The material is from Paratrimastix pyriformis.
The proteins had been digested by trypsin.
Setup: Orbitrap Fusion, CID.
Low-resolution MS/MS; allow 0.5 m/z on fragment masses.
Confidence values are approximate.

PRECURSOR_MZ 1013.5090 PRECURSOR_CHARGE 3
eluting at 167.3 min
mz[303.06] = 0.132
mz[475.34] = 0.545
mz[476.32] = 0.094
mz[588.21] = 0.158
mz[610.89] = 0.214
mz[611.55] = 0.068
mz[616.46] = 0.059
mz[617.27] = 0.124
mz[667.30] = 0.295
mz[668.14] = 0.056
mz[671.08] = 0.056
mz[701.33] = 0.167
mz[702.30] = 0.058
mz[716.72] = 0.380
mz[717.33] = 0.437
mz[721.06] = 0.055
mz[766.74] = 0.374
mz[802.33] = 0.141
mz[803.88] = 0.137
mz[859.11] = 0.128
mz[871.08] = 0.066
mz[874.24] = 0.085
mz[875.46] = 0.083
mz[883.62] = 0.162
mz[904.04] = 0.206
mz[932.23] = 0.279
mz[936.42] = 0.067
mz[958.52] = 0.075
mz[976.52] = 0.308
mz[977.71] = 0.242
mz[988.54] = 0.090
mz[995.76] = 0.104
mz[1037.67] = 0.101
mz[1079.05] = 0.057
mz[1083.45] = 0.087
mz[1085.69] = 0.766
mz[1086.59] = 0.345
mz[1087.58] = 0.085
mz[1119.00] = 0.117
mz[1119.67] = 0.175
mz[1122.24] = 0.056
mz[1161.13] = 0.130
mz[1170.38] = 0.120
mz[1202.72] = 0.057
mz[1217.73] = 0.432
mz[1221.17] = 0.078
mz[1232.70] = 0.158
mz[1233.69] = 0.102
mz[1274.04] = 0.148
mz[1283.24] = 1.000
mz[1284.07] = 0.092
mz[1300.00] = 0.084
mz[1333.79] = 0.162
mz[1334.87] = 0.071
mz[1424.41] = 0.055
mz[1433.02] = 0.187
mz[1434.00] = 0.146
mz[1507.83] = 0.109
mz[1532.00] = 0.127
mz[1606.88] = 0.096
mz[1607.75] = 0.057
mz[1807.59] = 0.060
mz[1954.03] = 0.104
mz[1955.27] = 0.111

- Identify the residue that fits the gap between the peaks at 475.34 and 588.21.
  Spacing 112.87 -> leucine or isoleucine (L/I), residue mass 113.08.

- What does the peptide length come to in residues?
  25 amino acid residues.

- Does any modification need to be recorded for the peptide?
  Yes. Modification list: a TMT 6/10/11-plex tag on the N-terminus and carbamidomethylation on C14.

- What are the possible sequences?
  1. (+229.16)-GPFQSETPFLVVDC(+57.02)FPDATLIGDQR - 99%

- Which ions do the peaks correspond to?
  y2 = 303.06 | y4 = 475.34 | y4+i = 476.32 | y5 = 588.21 | b9²⁺ = 610.89 | y11²⁺ = 617.27 | y6 = 701.33 | y6+i = 702.30 | b11²⁺ = 717.33 | b12²⁺ = 766.74 | y7 = 802.33 | y14²⁺ = 803.88 | b14²⁺ = 904.04 | b7-H2O = 958.52 | b7 = 976.52 | y9 = 988.54 | b17²⁺ = 1083.45 | y10 = 1085.69 | y10+i = 1086.59 | b18²⁺ = 1119.00 | b9-H2O = 1202.72 | y11 = 1232.70 | y11+i = 1233.69 | b21-H2O²⁺ = 1274.04 | b10 = 1333.79 | b10+i = 1334.87 | b24²⁺ or b11 = 1433.02 | y13 = 1507.83 | b12 = 1532.00 | y14 = 1606.88 | y14+i = 1607.75 | b15 = 1954.03

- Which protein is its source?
  Nudix hydrolase domain-containing protein (PAPYR_6204, A0ABQ8UFN4), residues 16 to 40.

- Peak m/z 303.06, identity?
  The identity of the m/z 303.06 peak is y2: the last 2 residues (QR), charge 1+.

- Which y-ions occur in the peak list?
  y2, y4, y5, y6, y7, y9, y10, y11, y13 and y14.

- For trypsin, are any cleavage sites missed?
  There are none.